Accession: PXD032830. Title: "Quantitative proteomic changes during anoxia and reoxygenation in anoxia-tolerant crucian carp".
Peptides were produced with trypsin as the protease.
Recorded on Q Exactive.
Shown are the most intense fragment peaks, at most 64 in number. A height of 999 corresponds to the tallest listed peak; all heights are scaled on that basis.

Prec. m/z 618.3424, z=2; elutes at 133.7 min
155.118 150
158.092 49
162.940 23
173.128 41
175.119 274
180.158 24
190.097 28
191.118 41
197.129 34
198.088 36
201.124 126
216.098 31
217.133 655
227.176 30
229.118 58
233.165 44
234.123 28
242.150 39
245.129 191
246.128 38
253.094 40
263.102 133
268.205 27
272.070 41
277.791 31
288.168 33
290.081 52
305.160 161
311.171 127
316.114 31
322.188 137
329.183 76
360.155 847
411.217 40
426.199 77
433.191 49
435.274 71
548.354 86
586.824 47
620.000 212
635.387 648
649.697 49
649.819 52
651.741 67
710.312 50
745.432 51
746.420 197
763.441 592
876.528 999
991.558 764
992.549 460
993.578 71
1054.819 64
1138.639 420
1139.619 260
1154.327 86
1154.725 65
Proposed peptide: PFDLQSIIFR (confidence 99%)
Monoisotopic mass: 1234.6710 Da | Precursor error: -0.6 ppm | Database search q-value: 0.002 | Precursor neutral mass: 1234.670 Da | Cleavage: one end was not made by the enzyme | Stretches of unproven order: P1-F2
Explained peaks:
158.09  y1-NH3
173.13  int. SI-CO
175.12  y1
198.09  int. QS-H2O
201.12  int. SI
216.10  int. QS
217.13  a2
227.18  int. II
229.12  int. DL
242.15  int. LQ
245.13  b2
263.10  int. FD
305.16  y2-NH3
311.17  int. LQS-H2O
322.19  y2
329.18  int. LQS
360.16  b3
435.27  y3
548.35  y4
635.39  y5
745.43  y6-H2O
746.42  y6-NH3
763.44  y6
876.53  y7
991.56  y8